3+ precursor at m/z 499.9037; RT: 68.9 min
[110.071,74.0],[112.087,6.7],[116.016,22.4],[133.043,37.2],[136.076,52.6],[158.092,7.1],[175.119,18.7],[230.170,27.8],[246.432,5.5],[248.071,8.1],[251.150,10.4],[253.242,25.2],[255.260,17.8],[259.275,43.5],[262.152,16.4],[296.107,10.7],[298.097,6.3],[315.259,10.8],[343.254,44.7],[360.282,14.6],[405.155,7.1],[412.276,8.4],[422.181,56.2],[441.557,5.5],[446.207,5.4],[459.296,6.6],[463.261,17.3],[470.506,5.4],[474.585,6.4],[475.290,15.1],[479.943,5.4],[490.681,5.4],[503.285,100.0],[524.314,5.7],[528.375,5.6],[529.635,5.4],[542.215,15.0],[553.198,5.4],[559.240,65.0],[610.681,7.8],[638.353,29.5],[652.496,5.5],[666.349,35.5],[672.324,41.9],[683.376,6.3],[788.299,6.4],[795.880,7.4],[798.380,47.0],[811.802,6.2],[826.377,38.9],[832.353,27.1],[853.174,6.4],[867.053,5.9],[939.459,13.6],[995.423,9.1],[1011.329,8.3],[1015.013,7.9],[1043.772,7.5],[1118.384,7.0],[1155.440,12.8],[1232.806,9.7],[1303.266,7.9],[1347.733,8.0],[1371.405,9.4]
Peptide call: (tmt)-IC(cam)YC(cam)LHC(cam)SR (confidence 0.99)
PTMs: a TMT 6/10/11-plex tag on the N-terminus, carbamidomethylation on C2, carbamidomethylation on C4 and carbamidomethylation on C7
Molecular formula: C59[13C]4H101N18[15N]O17S3
Precursor mass error: +0.2 ppm
Cleavages seen: 8 of 8
Precursor neutral mass: 1496.689 Da
Labelled peaks:
Imm-H	110.071
Imm-R-NH3	112.087
Imm-C(cam)	133.043
Imm-Y	136.076
y1-NH3+	158.092
y1+	175.119
cleaved tag	230.170
C(cam)S internal	248.071
LH internal	251.150
y2+	262.152
HC(cam) internal	298.097
a1+	315.259
b1+	343.254
y3-NH3+	405.155
y3+	422.181
a2+	475.290
b2+	503.285
y4-NH3+	542.215
y4+	559.240
a3+	638.353
b3+	666.349
y5+	672.324
a4+	798.380
b4+	826.377
y6+	832.353
b5+	939.459
y7+	995.423
y8+	1155.440

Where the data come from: Sample organism: Mytilus galloprovincialis. The sample: run type: fraction series; material: gills; mixed conditions: control, solvent control (acetone) and TDCPP 10 µg/L at 7 and 28 days; extract: high pH reversed-phase peptide fraction; fraction: fraction 6. Proteins were digested with trypsin. MS used: LTQ Orbitrap Elite.